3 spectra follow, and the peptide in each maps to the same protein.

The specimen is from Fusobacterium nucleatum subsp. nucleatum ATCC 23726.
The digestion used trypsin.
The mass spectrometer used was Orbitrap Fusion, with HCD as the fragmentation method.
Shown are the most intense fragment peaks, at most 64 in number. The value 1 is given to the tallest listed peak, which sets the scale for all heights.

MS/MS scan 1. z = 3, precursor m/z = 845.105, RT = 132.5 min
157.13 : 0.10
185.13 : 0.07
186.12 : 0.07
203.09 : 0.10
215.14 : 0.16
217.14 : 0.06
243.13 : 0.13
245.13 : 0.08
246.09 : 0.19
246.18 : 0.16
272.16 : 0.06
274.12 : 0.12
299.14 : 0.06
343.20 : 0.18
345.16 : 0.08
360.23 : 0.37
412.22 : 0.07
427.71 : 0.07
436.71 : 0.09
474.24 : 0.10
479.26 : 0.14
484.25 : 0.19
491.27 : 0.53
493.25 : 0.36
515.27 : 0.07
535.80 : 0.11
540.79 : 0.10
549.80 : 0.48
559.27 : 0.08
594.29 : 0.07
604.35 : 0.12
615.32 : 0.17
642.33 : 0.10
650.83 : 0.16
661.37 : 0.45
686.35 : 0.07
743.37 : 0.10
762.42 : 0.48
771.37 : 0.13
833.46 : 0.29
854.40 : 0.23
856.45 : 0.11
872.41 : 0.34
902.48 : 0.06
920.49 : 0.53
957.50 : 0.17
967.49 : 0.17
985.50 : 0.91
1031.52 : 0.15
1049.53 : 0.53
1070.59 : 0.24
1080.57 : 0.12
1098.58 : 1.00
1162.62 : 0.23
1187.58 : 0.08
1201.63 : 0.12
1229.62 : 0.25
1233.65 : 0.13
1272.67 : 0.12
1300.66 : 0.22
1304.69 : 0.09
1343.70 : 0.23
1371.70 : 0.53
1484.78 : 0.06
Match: EIGREGETLLMAAIESATGIMNVK
ID confidence: 0.99
Could also be: none close
Interpreted peaks: b10 (1098.58), b9 (985.50), y4 (491.27), b13 (1371.70), y9 (920.49), y10 (1049.53), y7 (762.42), b10^2 (549.80), y6 (661.37), y3 (360.23), b9^2 (493.25), b8 (872.41), y8 (833.46), b11 (1229.62), a10 (1070.59), a13 (1343.70), y11 (1162.62), b8-18 (854.40), b12 (1300.66), internal-MN (246.09), b9-18^2 (484.25), y3-17 (343.20), b11^2 (615.32), b9-18 (967.49), a9 (957.50), a2 (215.14), b12^2 (650.83), y2 (246.18), y10-18 (1031.52), y12 (1233.65), b2 (243.13), b7 (771.37), a11 (1201.63), internal-MAA (274.12), b10-18 (1080.57), y5 (604.35), a12 (1272.67), b10-18^2 (540.79), a7 (743.37), y4-17 (474.24), internal-MA (203.09), b6 (642.33), internal-AI-28 (157.13), y13 (1304.69), b8^2 (436.71), internal-LM (245.13), internal-MNV (345.16), b8-18^2 (427.71), b13^2 (686.35), internal-AI (185.13), y9-18 (902.48), b14 (1484.78), a3 (272.16), internal-LM-28 (217.14)

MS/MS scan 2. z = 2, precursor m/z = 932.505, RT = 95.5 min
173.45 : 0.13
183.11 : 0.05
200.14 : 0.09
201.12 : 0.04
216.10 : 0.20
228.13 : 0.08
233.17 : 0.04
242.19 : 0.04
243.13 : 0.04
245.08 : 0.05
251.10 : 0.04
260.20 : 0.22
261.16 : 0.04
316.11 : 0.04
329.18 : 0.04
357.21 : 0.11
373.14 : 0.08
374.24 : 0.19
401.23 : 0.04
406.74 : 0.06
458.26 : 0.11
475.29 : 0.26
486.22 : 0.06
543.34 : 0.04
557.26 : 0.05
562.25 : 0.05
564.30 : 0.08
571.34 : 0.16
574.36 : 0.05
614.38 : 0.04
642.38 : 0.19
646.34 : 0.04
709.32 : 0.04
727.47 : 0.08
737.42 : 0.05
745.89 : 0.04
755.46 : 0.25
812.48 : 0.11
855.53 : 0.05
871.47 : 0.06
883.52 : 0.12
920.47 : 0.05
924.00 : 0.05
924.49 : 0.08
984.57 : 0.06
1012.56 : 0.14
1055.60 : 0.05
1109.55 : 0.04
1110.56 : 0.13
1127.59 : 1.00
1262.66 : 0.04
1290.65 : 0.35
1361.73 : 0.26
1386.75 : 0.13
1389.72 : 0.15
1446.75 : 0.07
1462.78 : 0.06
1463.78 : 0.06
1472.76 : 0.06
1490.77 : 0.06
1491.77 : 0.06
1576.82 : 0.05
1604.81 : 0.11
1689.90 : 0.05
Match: RLMGIALGAEDYVTNLK
ID confidence: 0.99
Could also be: none close
Interpreted peaks: b11 (1127.59), b12 (1290.65), y4 (475.29), a13 (1361.73), b7 (755.46), y2 (260.20), internal-TN (216.10), y3 (374.24), b6 (642.38), b5 (571.34), b13 (1389.72), b10 (1012.56), b11-17 (1110.56), b9 (883.52), y3-17 (357.21), b8 (812.48), b15 (1604.81), internal-NL-28 (200.14), internal-NL (228.13), internal-GAED (373.14), a7 (727.47), b11^2 (564.30), precursor-17^2+i (924.49), y14-17 (1446.75), a10 (984.57), y14 (1463.78), b14-18 (1472.76), b14+i (1491.77), a14 (1462.78), b8^2 (406.74), b14 (1490.77), internal-ED (245.08), y5 (574.36), y6 (737.42), y16-18 (1689.90), internal-VT-18 (183.11), y15-18 (1576.82), precursor-17^2 (924.00), a9 (855.53), b14^2 (745.89), a12 (1262.66), a5 (543.34), internal-VT (201.12), internal-TNL (329.18), b3 (401.23), y10 (1109.55), a6 (614.38), internal-AED (316.11), y2-18 (242.19)

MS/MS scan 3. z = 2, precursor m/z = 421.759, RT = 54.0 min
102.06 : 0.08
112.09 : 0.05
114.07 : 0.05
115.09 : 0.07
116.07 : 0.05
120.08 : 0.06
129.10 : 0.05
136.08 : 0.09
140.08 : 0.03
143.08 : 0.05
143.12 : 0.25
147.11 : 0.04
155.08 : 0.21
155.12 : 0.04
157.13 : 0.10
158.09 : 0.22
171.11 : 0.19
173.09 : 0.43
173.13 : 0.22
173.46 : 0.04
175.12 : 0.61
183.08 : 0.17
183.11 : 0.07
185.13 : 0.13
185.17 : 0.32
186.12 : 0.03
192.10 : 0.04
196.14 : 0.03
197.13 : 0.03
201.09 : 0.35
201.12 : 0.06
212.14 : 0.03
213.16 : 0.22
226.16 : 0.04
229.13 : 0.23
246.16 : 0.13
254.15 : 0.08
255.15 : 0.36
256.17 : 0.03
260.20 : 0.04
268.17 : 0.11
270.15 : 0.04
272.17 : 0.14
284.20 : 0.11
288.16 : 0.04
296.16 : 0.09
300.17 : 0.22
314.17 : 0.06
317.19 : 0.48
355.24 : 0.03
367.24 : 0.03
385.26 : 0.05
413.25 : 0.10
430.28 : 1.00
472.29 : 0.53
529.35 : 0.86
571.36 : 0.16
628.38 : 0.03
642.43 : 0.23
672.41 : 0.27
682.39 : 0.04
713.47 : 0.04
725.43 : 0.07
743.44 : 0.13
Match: EAIVLAAR
ID confidence: 0.99
Could also be: none close
Interpreted peaks: y4 (430.28), y5 (529.35), y1 (175.12), y3 (317.19), a2 (173.09), b2 (201.09), internal-IV-28 (185.17), y2-17 (229.13), y6 (642.43), internal-IV (213.16), y1-17 (158.09), y3-17 (300.17), b2-18 (183.08), internal-AI (185.13), y2 (246.16), internal-AIV (284.20), internal-AI-28 (157.13), b3-18 (296.16), a1 (102.06), internal-AA-28 (115.09), b3 (314.17), immonium R-17 (112.09), internal-AA (143.08), y7 (713.47), internal-VLAA (355.24), internal-LAA (256.17)

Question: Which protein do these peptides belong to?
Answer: Citrate lyase subunit beta (citE, D5RB16).

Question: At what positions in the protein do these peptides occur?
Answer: EIGREGETLLMAAIESATGIMNVK (118-141), RLMGIALGAEDYVTNLK (149-165), EAIVLAAR (180-187).

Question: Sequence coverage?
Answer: Of 296 residues, they cover 49 (17%).